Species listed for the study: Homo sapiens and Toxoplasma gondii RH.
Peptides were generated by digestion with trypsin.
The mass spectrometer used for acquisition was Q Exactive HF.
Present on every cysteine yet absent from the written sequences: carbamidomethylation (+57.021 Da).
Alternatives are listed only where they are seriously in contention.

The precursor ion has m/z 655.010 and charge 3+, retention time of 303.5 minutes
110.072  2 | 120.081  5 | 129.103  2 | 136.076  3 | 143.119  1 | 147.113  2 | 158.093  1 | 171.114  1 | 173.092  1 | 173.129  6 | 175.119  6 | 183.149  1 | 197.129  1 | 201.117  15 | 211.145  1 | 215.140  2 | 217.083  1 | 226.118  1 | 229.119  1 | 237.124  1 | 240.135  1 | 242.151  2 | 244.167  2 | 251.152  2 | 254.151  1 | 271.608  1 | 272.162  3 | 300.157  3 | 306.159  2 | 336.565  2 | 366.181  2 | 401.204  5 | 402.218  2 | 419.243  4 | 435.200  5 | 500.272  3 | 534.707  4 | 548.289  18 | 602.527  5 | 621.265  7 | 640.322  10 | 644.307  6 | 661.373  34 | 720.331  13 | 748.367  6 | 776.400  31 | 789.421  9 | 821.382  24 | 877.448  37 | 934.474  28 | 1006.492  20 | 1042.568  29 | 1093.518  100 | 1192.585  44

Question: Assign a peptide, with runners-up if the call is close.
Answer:
  SLAEVASIVSETDIELMR | confident

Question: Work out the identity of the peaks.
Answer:
175.119	y1
306.159	y2
419.243	y3
548.289	y4
661.373	y5
776.400	y6
877.448	y7
1006.492	y8
1093.518	y9
1192.585	y10
272.162	b3
401.204	b4
500.272	b5
158.093	y1-NH3
402.218	y3-NH3
254.151	b3-H2O
640.322	b7-H2O
173.129	a2
244.167	a3
143.119	int(VA-CO)
171.114	int(VA)
217.083	int(SE)
229.119	int(EV)
300.157	int(AEV)